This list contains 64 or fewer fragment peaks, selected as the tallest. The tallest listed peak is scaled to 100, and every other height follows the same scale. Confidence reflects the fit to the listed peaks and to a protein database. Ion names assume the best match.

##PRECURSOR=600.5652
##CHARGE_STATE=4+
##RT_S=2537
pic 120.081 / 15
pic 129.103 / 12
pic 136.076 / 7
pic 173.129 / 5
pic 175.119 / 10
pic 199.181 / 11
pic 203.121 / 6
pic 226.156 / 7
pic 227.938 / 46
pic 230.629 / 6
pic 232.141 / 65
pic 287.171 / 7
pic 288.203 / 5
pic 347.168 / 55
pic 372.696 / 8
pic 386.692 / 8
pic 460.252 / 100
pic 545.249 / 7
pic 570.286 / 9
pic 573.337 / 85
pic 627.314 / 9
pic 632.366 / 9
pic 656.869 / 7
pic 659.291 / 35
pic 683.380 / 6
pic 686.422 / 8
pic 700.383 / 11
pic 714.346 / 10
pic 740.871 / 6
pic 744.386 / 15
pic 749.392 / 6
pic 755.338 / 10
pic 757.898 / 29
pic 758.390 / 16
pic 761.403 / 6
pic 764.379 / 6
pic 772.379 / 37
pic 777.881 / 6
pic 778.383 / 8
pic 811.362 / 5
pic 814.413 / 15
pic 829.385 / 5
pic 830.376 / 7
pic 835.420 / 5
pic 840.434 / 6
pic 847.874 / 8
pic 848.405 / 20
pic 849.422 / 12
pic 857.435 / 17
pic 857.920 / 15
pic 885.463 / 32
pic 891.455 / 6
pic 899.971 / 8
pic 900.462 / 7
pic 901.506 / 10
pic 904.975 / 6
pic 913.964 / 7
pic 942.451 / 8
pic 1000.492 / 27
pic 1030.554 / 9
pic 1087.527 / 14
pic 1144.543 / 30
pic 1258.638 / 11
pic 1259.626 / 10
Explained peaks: 175.119 y1, 232.141 y2, 347.168 y3, 460.252 y4, 230.629 y4 2+, 573.337 y5, 287.171 y5 2+, 686.422 y6, 901.506 y9, 1030.554 y10, 656.869 y13 2+, 700.383 y14 2+, 757.898 y15 2+, 545.249 b4, 659.291 b5, 772.379 b6, 386.692 b6 2+, 885.463 b7, 1000.492 b8, 1087.527 b9, 1144.543 b10, 778.383 b14 2+, 913.964 b17 2+, 740.871 b13-H2O 2+, 848.405 b16-H2O 2+, 744.386 a6, 226.156 internal PK, 570.286 internal PKEGAS
Best candidate: ERVC(cam)NLIDSGPKEGASILLDGR
Match confidence: 99%
Alternatives: none
Formula: C100H171N31O35S; Theoretical neutral mass: 2398.2275 Da; Error: +1.8 ppm; Intensity explained: 65%; Order not shown by the fragments: E1-C4, P11-K12, A15-S16

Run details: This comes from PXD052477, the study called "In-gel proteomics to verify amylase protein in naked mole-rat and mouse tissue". The study covers Mus musculus and Heterocephalus glaber. Sample details: extract: in-gel tryptic digest. Protease for the digest: trypsin. Instrument and fragmentation method: Orbitrap Exploris 480, HCD.